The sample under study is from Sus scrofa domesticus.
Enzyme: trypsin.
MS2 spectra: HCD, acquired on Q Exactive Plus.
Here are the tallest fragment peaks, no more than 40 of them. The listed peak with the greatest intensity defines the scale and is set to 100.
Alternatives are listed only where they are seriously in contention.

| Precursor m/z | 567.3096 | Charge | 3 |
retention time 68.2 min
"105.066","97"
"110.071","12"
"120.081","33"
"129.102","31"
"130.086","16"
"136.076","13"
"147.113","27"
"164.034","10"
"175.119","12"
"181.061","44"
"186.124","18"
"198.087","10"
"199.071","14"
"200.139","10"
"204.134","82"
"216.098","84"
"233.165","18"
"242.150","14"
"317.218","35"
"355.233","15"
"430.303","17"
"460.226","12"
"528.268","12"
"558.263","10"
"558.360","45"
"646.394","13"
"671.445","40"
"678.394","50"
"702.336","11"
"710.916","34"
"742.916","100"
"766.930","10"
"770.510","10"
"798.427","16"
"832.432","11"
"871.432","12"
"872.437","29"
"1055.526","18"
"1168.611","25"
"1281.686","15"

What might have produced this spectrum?
SQEGRPM(ox)QVIGALIGK (very strong)

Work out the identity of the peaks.
- y1, 147.11
- y2, 204.13
- y3, 317.22
- y4, 430.30
- y6, 558.36
- y7, 671.45
- y8, 770.51
- y13++, 678.39
- y14++, 742.92
- b2, 216.10
- b5, 558.26
- y1-H2O, 129.10
- y1-NH3, 130.09
- y2-H2O, 186.12
- y13-CH4SO++, 646.39
- y14-CH4SO++, 710.92
- y15-NH3++, 798.43
- b2-H2O, 198.09
- b2-NH3, 199.07
- internal IGA, 242.15
- internal IGAL, 355.23

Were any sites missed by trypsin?
None were missed.

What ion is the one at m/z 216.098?
Assignment for m/z 216.098: b2, i.e. the first 2 residues (SQ), charge 1+.

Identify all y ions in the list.
y1, y2, y3, y4, y6, y7, y8, y13 and y14.

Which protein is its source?
COP9 signalosome complex subunit 6 (COPS6, A7TX81), residues 56 to 71.